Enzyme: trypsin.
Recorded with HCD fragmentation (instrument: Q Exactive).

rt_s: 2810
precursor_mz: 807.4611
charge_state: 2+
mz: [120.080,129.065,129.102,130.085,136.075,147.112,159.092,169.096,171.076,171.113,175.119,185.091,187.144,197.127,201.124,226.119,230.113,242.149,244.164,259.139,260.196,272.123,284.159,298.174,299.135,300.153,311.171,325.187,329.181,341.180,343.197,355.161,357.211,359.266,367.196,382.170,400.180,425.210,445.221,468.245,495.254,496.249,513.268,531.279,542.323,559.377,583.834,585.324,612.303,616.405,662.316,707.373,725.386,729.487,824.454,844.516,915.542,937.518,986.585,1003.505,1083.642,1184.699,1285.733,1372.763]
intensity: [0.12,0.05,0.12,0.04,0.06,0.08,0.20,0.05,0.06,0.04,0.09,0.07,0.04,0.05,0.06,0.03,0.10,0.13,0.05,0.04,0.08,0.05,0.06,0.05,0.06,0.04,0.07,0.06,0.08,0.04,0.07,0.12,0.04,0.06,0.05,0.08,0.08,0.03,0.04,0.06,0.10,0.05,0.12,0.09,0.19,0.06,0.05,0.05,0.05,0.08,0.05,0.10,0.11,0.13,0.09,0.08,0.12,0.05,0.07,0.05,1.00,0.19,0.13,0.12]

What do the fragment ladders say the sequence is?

A precursor at m/z 807.4611 with charge 2+ means a neutral mass of 1612.908 Da.

Start at 19.018 (water plus a proton) and follow the y series from the C-terminus:
y1 147.112: +128.094 = K
y2 260.196: +113.084 = L/I
y3 359.266: +99.070 = V
y5 559.377: +200.111 = a gap (could be L/I + S, or T + V, in either order)
y6 616.405: +57.028 = G
y7 729.487: +113.082 = L/I
y8 844.516: +115.029 = D
y9 915.542: +71.026 = A
y10 986.585: +71.043 = A
y11 1083.642: +97.057 = P
y12 1184.699: +101.057 = T
y13 1285.733: +101.034 = T
y14 1372.763: +87.030 = S
From the last y ion to the intact peptide (MH+): 241.15 = a gap (could be L/I + Q, in either order)

Reading the b ions from the N-terminus, with a proton (1.007) as the start:
b? 129.065: +128.058 = a gap (could be Q, or A + G, in either order)
b? 242.149: +113.084 = L/I
b? 329.181: +87.032 = S
b? 531.279: +202.098 = a mass that would fit T + T

That gives <128.058>LSTTPAADLG<200.111>VLK; these steps do not settle the rest. Read L as L or I.

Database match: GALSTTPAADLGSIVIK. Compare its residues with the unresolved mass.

128.058: GA, 128.059 by calculation
200.111: SI, 200.116 by calculation
Peptide mass: 1612.904 Da (calculated).

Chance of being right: 0.99
Peak labels: y11 = 1083.642 | y12 = 1184.699 | y11²⁺ = 542.323 | y13 = 1285.733 | b3 = 242.149 | y7 = 729.487 | y1-H2O = 129.102 | y14 = 1372.763 | b6-H2O = 513.268 | y9 = 915.542 | int(PAAD) = 355.161 | b6 = 531.279 | y6 = 616.405 | y1 = 147.112 | y2 = 260.196 | b4 = 329.181 | y8 = 844.516 | y10 = 986.585 | b4-H2O = 311.171 | int(LS) = 201.124 | int(PAADL) = 468.245 | y5 = 559.377 | y3 = 359.266 | b2 = 129.065 | int(PA) = 169.096 | y12-H2O²⁺ = 583.834 | int(LG) = 171.113 | int(GSIV) = 357.211 | int(TTP) = 300.153 | int(TPAA) = 341.180 | y1-NH3 = 130.085